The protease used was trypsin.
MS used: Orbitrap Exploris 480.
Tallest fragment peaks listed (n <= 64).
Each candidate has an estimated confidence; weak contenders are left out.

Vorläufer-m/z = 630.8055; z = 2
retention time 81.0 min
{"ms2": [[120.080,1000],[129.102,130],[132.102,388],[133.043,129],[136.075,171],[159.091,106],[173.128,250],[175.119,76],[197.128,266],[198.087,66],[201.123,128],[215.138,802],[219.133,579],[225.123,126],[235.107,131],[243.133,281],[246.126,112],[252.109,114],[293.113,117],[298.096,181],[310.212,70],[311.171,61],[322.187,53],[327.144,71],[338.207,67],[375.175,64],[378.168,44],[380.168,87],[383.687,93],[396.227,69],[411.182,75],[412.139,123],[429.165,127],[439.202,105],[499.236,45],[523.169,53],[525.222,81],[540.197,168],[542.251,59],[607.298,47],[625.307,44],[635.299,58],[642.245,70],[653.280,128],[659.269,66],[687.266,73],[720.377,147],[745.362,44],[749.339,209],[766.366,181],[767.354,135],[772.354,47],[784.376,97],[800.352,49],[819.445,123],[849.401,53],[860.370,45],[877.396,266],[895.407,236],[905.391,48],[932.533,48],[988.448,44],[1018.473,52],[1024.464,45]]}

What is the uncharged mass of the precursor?
Take the m/z, subtract 1.00728, multiply what remains by 2, and you get 1259.596 Da.

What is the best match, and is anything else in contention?
ELIC[+57.0215]HNQFSL
Reliability: secure

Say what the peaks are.
120.080 (F immonium) | 132.102 (y1) | 133.043 (C(cam) immonium) | 201.123 (y2-H2O) | 215.138 (a2) | 219.133 (y2) | 225.123 (b2-H2O) | 235.107 (int FS) | 243.133 (b2) | 252.109 (int HN) | 298.096 (int C[+57.0215]H) | 338.207 (b3-H2O) | 375.175 (b6-H2O(2+)) | 380.168 (int HNQ) | 411.182 (int IC[+57.0215]H) | 412.139 (int C[+57.0215]HN) | 439.202 (b7-H2O(2+)) | 525.222 (int IC[+57.0215]HN) | 540.197 (int C[+57.0215]HNQ) | 635.299 (b5-H2O) | 745.362 (y6) | 749.339 (b6-H2O) | 767.354 (b6) | 877.396 (b7-H2O) | 895.407 (b7) | 905.391 (y7) | 1018.473 (y8) | 1024.464 (b8-H2O)

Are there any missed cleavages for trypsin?
Missed sites: 0.

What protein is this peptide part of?
Peroxisomal multifunctional enzyme type 2 (HSD17B4, P51659, Homo sapiens), residues 452 to 461.